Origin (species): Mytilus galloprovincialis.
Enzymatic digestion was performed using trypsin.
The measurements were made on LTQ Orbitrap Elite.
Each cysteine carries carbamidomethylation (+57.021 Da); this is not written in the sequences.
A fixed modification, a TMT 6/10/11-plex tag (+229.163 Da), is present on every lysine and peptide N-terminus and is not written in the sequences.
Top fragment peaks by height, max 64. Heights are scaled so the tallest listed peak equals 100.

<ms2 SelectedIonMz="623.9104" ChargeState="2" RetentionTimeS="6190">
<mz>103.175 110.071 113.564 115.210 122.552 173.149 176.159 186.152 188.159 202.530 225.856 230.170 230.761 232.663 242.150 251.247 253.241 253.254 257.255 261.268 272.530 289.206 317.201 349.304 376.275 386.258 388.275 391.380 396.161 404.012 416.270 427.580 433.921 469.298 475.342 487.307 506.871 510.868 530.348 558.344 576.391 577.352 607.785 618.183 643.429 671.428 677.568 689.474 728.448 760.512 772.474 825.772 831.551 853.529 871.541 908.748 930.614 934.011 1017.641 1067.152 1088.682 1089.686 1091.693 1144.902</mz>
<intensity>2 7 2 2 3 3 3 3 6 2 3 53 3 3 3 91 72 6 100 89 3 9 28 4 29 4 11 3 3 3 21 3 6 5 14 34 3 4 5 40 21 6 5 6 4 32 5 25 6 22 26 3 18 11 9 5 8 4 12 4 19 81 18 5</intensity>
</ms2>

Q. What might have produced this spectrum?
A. SVAALTVK
Confidence: firm, 99%

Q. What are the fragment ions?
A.
376.275 → y1
475.342 → y2
576.391 → y3
689.474 → y4
760.512 → y5
831.551 → y6
930.614 → y7
317.201 → b1
416.270 → b2
487.307 → b3
558.344 → b4
671.428 → b5
772.474 → b6
871.541 → b7
469.298 → b3-H2O
853.529 → b7-H2O
289.206 → a1
388.275 → a2
530.348 → a4
643.429 → a5
242.150 → int VAA
230.170 → cleaved tag

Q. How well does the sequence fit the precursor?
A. The theoretical value, m/z 623.9104, yields a relative error of 0.0 ppm.

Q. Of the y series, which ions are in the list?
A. y1, y2, y3, y4, y5, y6 and y7.

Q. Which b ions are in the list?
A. b1, b2, b3, b4, b5, b6 and b7.